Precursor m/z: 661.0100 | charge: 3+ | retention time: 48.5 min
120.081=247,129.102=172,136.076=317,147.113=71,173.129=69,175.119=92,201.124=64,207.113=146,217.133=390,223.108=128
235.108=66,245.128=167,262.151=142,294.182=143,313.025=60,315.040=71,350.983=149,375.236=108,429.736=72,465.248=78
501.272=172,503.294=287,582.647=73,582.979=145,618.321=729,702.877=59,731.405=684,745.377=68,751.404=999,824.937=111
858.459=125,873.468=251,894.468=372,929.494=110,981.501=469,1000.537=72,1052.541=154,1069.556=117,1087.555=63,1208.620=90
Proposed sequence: (+43.01)-LRTVESEAASYLDQISR
Confidence in the match: good
Modifications: carbamylation on the N-terminus; Elemental formula: C83H137N25O31; Calculated mass: 1979.9912 Da; Share of listed intensity explained: 46%; Protein match: Proteasome activator complex subunit 3 (PSME3, P61289); Position in protein: 165-181; Precursor neutral mass: 1980.008 Da
Assignments: 618.32 y5; 731.41 y6; 981.50 y8; 894.47 y7; 136.08 Imm-Y; 503.29 y4; 129.10 a1; 1052.54 y9; 262.15 y2; 375.24 y3; 175.12 y1; 173.13 internal-TV-CO; 201.12 internal-TV

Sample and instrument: The sample was prepared from Homo sapiens. Fragmentation | HCD.